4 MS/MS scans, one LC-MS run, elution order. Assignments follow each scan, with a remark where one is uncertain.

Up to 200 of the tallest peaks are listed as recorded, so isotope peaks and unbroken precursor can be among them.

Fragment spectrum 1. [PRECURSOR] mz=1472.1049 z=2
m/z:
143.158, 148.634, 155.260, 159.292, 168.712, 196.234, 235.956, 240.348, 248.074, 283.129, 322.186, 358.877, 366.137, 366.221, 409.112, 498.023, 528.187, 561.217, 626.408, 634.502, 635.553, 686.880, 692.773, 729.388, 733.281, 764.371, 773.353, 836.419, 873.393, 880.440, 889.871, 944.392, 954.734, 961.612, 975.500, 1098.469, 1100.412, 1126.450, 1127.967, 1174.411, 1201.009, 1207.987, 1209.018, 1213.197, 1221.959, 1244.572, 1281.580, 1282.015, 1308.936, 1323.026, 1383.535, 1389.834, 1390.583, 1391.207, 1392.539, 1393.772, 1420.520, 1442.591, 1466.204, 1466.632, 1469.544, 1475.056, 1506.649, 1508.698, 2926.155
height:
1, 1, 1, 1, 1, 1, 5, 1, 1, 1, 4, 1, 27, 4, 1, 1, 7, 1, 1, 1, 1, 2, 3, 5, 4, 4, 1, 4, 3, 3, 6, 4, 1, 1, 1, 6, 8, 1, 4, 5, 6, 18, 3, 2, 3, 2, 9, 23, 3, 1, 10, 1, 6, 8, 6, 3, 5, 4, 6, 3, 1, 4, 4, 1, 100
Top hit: none found

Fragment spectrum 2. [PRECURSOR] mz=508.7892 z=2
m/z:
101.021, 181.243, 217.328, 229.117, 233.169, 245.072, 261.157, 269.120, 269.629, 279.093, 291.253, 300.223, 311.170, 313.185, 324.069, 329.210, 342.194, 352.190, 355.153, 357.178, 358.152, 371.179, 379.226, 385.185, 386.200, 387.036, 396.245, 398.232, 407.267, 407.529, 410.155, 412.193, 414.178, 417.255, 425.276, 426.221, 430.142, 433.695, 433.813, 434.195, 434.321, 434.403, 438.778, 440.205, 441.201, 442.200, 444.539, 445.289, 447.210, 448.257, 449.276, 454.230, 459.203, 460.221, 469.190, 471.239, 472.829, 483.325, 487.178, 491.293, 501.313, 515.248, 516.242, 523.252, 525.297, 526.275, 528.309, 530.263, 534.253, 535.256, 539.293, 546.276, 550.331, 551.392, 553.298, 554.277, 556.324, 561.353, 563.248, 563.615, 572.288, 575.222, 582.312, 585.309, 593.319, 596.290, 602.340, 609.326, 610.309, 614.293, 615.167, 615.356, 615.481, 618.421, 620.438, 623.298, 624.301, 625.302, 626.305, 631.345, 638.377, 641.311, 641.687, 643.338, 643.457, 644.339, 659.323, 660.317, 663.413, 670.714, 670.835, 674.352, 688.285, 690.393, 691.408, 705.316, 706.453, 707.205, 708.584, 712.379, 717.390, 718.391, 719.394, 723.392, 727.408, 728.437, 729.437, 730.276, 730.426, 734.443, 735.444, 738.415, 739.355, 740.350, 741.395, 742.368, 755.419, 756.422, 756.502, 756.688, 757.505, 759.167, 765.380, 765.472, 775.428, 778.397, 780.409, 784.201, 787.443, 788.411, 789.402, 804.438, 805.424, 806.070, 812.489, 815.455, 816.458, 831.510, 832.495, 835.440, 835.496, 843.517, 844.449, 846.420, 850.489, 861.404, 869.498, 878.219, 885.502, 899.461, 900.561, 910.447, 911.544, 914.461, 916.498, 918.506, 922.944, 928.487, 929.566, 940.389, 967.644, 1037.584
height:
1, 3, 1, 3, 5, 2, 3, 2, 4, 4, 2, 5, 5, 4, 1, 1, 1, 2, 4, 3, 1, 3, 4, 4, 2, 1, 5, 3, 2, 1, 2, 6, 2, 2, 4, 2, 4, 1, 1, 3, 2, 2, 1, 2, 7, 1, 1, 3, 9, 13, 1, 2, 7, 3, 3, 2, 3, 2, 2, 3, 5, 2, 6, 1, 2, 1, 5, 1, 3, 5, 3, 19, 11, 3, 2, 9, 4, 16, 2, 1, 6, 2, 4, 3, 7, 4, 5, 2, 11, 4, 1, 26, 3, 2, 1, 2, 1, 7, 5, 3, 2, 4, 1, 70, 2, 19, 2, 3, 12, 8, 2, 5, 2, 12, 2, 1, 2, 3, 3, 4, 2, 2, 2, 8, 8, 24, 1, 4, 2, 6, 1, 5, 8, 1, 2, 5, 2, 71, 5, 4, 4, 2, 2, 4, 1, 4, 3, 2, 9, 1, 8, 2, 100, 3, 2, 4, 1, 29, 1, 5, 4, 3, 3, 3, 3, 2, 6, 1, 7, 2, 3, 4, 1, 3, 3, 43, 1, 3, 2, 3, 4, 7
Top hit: none found

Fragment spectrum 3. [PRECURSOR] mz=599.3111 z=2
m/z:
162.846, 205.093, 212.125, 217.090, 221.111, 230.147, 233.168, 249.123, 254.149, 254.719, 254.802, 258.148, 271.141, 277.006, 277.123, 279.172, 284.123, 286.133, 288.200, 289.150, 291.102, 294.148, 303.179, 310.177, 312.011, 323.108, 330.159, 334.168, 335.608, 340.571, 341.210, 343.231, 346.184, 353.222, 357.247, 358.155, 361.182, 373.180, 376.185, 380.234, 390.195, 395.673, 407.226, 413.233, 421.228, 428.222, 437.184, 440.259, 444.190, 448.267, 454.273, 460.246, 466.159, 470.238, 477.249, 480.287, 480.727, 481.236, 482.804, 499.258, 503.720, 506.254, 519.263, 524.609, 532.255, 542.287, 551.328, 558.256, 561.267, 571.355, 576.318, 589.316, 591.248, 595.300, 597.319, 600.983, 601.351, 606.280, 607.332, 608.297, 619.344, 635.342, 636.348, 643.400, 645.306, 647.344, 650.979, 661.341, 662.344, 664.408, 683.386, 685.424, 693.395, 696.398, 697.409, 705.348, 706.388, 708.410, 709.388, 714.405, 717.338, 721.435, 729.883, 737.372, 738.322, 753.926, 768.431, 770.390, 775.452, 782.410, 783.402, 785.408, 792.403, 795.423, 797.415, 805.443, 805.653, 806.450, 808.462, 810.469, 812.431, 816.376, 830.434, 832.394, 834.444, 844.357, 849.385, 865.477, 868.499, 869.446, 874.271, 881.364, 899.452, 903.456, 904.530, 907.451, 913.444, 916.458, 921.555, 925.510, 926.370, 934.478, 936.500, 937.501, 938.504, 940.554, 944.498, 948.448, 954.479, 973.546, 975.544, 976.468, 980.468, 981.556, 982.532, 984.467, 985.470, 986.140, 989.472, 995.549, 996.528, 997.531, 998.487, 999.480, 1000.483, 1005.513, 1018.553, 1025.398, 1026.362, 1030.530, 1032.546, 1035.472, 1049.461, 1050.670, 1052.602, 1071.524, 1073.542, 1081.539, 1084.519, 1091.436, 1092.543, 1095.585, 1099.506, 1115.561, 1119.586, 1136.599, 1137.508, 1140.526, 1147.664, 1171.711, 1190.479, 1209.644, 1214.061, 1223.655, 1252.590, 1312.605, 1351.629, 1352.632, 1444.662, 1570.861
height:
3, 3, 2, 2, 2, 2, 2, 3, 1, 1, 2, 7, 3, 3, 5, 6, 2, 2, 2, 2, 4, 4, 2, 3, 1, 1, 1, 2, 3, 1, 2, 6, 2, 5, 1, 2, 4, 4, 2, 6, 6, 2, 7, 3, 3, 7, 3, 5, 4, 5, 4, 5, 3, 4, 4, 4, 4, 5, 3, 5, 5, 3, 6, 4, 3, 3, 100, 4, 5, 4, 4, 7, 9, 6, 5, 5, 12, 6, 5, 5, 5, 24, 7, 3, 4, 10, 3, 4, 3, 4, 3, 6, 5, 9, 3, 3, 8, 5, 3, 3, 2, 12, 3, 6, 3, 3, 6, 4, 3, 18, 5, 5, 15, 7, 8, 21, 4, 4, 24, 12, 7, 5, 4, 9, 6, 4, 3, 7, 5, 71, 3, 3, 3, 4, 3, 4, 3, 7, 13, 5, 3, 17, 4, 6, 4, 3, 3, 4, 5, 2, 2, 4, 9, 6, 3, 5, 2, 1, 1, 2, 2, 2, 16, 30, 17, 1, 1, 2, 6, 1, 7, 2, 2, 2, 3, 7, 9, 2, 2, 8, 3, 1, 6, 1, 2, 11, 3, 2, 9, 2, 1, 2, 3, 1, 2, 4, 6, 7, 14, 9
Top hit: no confident match

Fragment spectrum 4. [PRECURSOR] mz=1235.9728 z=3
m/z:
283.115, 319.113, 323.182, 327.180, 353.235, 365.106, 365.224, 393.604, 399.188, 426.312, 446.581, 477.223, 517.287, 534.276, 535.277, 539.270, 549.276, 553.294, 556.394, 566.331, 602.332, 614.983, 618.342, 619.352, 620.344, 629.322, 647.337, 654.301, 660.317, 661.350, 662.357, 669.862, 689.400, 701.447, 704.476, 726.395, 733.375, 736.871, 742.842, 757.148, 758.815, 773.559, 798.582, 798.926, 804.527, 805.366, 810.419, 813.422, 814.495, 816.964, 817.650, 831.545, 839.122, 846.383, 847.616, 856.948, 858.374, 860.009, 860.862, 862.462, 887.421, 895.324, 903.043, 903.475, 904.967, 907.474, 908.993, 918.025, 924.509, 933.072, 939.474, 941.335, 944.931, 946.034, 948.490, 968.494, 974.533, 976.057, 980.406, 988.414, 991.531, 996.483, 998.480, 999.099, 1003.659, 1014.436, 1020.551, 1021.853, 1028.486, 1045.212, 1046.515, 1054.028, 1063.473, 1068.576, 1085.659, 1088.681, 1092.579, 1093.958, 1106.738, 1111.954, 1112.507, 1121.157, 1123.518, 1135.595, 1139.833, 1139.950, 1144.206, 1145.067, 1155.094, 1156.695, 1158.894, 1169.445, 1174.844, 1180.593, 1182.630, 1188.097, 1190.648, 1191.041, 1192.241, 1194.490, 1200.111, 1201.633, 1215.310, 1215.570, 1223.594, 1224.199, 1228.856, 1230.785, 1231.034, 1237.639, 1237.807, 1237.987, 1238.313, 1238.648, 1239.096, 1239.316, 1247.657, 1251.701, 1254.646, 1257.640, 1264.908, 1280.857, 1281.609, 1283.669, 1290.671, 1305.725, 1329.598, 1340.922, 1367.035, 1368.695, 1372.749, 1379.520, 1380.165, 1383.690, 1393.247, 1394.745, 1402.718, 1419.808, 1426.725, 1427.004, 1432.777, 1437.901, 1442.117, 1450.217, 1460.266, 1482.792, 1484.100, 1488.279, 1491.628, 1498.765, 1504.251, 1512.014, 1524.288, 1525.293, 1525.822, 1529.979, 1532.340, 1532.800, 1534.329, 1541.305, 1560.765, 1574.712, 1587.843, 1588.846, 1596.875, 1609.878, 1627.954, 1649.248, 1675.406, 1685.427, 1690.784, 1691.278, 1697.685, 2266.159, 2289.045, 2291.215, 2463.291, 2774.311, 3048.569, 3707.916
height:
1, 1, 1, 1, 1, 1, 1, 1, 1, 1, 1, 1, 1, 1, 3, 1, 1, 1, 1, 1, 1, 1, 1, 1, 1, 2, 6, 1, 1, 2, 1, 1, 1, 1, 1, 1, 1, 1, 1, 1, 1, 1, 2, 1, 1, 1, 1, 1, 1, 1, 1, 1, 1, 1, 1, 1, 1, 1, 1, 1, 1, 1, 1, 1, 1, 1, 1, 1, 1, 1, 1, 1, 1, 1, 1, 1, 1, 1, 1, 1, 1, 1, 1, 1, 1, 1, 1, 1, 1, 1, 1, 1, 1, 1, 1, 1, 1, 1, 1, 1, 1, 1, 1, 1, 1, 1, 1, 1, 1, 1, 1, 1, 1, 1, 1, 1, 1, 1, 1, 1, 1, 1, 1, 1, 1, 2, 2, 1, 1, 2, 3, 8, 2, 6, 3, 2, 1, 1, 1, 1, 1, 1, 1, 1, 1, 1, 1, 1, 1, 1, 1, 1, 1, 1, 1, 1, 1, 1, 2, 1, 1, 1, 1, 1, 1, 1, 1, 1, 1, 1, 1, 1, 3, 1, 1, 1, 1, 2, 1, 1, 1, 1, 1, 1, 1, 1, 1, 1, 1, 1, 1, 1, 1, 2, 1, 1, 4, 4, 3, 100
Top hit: no confident match

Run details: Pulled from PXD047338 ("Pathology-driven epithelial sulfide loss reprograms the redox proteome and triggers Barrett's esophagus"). Sample source (organism): Homo sapiens. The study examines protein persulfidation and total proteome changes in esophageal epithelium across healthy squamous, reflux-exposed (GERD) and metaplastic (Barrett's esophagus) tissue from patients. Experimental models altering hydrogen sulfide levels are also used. Experimental condition: material: esophageal biopsy. Proteolysis: trypsin. The instrument used was timsTOF Pro 2.